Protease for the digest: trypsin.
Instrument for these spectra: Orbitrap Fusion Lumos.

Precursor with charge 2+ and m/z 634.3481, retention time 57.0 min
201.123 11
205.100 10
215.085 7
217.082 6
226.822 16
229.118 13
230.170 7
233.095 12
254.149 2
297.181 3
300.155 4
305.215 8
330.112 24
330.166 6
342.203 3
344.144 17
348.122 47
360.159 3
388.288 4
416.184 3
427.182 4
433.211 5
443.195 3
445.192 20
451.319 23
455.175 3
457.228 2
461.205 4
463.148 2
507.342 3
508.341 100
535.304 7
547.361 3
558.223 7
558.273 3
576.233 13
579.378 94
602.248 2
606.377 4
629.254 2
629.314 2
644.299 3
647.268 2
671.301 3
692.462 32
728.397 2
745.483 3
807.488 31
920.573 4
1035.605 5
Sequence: MTDLDLAGK(tmtpro)
Match confidence: firm, 99%
Modifications: a TMTpro tag on K9
Formula: C48[13C]7H95N11[15N]2O18S
Precursor mass error: +0.2 ppm
Share of listed intensity explained: 86%
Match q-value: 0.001
Measured neutral mass: 1266.682 Da
Order taken from the database: M1-T2
Identified fragments: [(201.123, "DL-CO internal"), (205.100, "a2"), (215.085, "b2-H2O"), (217.082, "TD internal"), (229.118, "DL internal"), (233.095, "b2"), (300.155, "DLA internal"), (305.215, "tag ion"), (330.112, "b3-H2O"), (330.166, "TDL internal"), (342.203, "LDL internal"), (344.144, "DLD internal"), (348.122, "b3"), (433.211, "a4"), (443.195, "b4-H2O"), (445.192, "TDLD internal"), (451.319, "y1"), (457.228, "DLDL internal"), (461.205, "b4"), (508.341, "y2"), (558.223, "b5-H2O"), (576.233, "b5"), (579.378, "y3"), (671.301, "b6-H2O"), (692.462, "y4"), (807.488, "y5"), (920.573, "y6"), (1035.605, "y7")]